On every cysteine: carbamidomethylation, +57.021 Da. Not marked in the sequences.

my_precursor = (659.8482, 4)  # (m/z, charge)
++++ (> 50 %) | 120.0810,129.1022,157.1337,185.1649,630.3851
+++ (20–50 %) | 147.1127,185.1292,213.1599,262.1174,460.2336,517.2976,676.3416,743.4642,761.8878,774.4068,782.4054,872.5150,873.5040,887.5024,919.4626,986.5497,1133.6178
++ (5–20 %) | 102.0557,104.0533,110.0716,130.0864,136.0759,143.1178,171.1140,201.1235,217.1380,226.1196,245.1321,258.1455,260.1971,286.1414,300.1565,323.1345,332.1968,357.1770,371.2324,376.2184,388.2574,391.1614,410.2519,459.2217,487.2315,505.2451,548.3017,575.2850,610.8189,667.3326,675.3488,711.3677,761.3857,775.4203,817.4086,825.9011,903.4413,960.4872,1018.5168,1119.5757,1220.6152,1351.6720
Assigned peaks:
147.1127,y1
376.2184,y3
548.3017,y5
711.3677,y6
782.4054,y7
919.4626,y8
460.2336,y8 2+
1018.5168,y9
1119.5757,y10
1220.6152,y11
610.8189,y11 2+
1351.6720,y12
676.3416,y12 2+
761.3857,y14 2+
825.9011,y15 2+
960.4872,y18 2+
213.1599,b2
774.4068,b7
887.5024,b8
986.5497,b9
129.1022,y1-H2O
130.0864,y1-NH3
258.1455,y2-NH3
667.3326,y12-H2O 2+
817.4086,y15-NH3 2+
185.1649,a2
143.1178,internal GI-CO
171.1140,internal GI
201.1235,internal TV
217.1380,internal LM-CO
245.1321,internal LM
286.1414,internal VEG
300.1565,internal EGL
102.0557,immonium E
104.0533,immonium M
110.0716,immonium H
120.0810,immonium F
136.0759,immonium Y
761.8878,y14 2+ iso1
Peptide: VINDKFGIVEGLMTTVHAYTATQK (0.99)
Modifications: none | Formula: C118H190N30O36S | Precursor mass error: -1.6 ppm | Cleavages seen: 16 of 23 | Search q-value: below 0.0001

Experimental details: The sample was taken from Dreissena rostriformis bugensis. Sample conditions: material: digestive gland. Proteolysis: trypsin. Which instrument? Q Exactive HF-X.